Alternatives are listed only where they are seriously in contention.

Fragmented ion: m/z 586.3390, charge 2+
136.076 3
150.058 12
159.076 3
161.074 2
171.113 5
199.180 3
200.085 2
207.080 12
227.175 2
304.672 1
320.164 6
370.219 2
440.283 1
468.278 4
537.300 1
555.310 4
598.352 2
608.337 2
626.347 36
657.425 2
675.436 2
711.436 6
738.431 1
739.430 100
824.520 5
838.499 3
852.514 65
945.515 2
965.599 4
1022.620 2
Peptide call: [TMTpro]-YSALIIGM
Confidence in the match: 99%
Molecular formula: C48[13C]7H91N9[15N]2O14S; Error: -0.7 ppm; Backbone bonds with an ion: 7 of 7; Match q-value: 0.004; Protein match: ATP synthase F(0) complex subunit e, mitochondrial (Atp5me, Q06185); Residues: 16-23; Species: Mus musculus; Neutral mass: 1170.663 Da; Specificity: one end was not made by the enzyme
Ions assigned: 136.076 [immonium Y]; 150.058 [y1]; 159.076 [int SA]; 171.113 [int IG]; 199.180 [int LI-CO]; 207.080 [y2]; 227.175 [int LI]; 320.164 [y3]; 440.283 [a1]; 468.278 [b1]; 537.300 [b2-H2O]; 555.310 [b2]; 598.352 [a3]; 608.337 [b3-H2O]; 626.347 [b3]; 711.436 [a4]; 739.430 [b4]; 824.520 [a5]; 852.514 [b5]; 965.599 [b6]; 1022.620 [b7]

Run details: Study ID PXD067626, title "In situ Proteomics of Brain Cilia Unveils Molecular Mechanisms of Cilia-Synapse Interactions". Source species: Mus musculus. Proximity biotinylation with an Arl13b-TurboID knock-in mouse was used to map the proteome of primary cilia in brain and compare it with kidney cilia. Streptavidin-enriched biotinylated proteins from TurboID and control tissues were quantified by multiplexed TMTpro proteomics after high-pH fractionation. The protease used was trypsin. MS2 fragmentation method: HCD.